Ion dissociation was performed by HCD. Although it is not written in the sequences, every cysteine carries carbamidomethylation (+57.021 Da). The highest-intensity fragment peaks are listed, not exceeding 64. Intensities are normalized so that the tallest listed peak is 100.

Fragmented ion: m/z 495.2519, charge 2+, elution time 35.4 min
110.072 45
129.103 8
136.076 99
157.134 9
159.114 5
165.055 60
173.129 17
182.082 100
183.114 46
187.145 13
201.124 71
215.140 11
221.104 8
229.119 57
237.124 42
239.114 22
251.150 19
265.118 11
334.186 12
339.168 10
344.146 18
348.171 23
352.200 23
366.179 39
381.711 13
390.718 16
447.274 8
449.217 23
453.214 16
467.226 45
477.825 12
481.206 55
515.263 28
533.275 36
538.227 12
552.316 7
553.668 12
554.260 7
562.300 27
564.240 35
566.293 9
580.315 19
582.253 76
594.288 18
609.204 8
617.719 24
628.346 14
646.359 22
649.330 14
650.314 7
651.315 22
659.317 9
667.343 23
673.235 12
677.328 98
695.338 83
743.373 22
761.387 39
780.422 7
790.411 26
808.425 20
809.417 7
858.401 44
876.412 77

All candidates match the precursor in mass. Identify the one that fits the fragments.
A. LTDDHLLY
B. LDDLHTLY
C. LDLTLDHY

Select B (LDDLHTLY). Count of matched b and y ions: 7 for A, 11 for B and 5 for C.

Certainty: firm
Peak labels: {"y1": 182.082, "immonium Y": 136.076, "b6-H2O": 677.328, "b6": 695.338, "y7": 876.412, "a2": 201.124, "b2": 229.119, "internal DDLH": 481.206, "immonium H": 110.072, "internal DLHT": 467.226, "y7-H2O": 858.401, "y6": 761.387, "internal DLH": 366.179, "y4": 533.275, "y4-H2O": 515.263, "b7-H2O": 790.411, "internal LHT": 352.200, "a6": 667.343, "b6^2+": 348.171, "y5": 646.359, "internal HT": 239.114, "y6-H2O": 743.373, "b7": 808.425, "internal LH": 251.150, "b5": 594.288, "b3": 344.146, "y5-H2O": 628.346, "internal TL-CO": 187.145, "internal LHT-H2O": 334.186, "internal TL": 215.140, "b6-H2O^2+": 339.168, "a5": 566.293, "internal HT-H2O": 221.104}